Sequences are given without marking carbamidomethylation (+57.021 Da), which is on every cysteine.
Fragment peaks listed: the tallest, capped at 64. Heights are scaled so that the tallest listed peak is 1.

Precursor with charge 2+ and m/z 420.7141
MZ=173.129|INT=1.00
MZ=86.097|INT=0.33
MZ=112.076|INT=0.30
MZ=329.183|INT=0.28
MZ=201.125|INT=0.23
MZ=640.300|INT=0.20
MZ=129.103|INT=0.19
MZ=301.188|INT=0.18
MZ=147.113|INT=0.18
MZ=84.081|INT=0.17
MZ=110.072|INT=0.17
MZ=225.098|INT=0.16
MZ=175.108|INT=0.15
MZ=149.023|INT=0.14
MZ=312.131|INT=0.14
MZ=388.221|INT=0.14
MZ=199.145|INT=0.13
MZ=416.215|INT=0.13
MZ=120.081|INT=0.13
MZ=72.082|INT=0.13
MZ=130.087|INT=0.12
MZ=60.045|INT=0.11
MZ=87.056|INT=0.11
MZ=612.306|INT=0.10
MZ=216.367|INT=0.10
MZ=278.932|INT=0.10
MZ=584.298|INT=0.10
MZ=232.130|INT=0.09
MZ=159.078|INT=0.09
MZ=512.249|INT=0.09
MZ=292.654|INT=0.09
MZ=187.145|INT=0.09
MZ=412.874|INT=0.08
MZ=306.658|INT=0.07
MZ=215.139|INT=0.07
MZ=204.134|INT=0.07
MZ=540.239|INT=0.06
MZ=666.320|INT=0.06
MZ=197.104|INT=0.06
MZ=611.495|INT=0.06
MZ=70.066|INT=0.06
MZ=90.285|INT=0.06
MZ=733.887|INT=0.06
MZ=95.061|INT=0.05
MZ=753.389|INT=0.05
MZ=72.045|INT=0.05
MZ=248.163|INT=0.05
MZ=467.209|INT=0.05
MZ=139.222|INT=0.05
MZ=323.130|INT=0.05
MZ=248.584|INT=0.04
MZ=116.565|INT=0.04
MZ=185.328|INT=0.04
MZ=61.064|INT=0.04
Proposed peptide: SLS(+27.99)HSPGK
Confidence in the match: very low, 35%
Close rivals: SLSHS(+27.99)PGK (very low, 30%); (+27.99)-SLSHSPGK (very low, 15%)
The fragments leave the site open.
Ion assignments for the leading candidate: {"a1+": 60.05, "imm P": 70.07, "imm K-NH3": 84.08, "imm L/I": 86.10, "imm H": 110.07, "y1-H2O+": 129.10, "y1-NH3+": 130.09, "y1+": 147.11, "a2+": 173.13, "HS-CO internal": 197.10, "b2+": 201.13, "y2+": 204.13, "HS internal": 225.10, "y3+": 301.19, "y4+": 388.22, "a5+": 512.25, "b5+": 540.24, "y6+": 640.30, "y7+": 753.39}

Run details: The biological source of the sample is Mus musculus. The digest was prepared with trypsin. The instrument in this experiment was Q Exactive HF; ions were fragmented by HCD.